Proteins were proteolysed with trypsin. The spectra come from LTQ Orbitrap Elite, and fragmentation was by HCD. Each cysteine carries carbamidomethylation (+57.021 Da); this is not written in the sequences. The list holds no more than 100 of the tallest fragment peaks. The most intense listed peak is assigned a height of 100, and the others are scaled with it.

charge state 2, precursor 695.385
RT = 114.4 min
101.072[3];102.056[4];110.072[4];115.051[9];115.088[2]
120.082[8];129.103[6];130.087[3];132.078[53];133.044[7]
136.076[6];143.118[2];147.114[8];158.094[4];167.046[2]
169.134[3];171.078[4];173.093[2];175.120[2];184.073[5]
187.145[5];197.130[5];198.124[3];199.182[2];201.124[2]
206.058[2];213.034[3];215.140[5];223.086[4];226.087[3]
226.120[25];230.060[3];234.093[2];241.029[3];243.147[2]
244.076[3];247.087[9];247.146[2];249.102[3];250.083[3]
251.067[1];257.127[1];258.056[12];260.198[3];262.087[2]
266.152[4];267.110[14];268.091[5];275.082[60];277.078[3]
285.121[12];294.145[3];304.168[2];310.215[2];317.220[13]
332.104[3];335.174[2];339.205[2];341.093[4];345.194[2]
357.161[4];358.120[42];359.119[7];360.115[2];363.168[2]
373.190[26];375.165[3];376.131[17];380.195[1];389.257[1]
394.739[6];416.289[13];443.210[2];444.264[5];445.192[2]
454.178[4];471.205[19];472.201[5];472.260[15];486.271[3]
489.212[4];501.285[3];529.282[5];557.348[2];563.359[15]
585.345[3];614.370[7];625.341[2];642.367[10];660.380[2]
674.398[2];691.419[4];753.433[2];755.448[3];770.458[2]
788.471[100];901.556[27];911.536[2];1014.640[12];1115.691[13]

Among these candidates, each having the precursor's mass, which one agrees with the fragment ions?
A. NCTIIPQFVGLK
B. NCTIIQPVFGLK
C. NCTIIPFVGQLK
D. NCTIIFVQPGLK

Candidate A. The counts of b and y ions that match are 14 for A, 12 for B, 11 for C and 11 for D.

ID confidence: near certain
Ions assigned: 788.47 is y(7), 275.08 is b(2), 358.12 is b(3)-H2O, 901.56 is y(8), 373.19 is internal PQF, 226.12 is internal PQ, 471.21 is b(4)-H2O, 376.13 is b(3), 563.36 is y(5), 472.26 is internal PQFV, 416.29 is y(4), 1115.69 is y(10), 317.22 is y(3), 258.06 is b(2)-NH3, 1014.64 is y(9), 642.37 is internal PQFVGL, 247.09 is a(2), 120.08 is Imm-F, 147.11 is y(1), 133.04 is Imm-C(cam), 129.10 is y(1)-H2O, 394.74 is y(7)++, 197.13 is internal TI-H2O, 215.14 is internal TI, 529.28 is internal PQFVG, 187.15 is internal TI-CO, 691.42 is y(6), 489.21 is b(4), 130.09 is y(1)-NH3, 244.08 is internal CT-H2O, 486.27 is internal IPQF, 260.20 is y(2), 101.07 is Imm-Q, 198.12 is internal PQ-CO, 262.09 is internal CT, 304.17 is internal FVG, 234.09 is internal CT-CO, 247.15 is internal FV, 339.21 is internal IPQ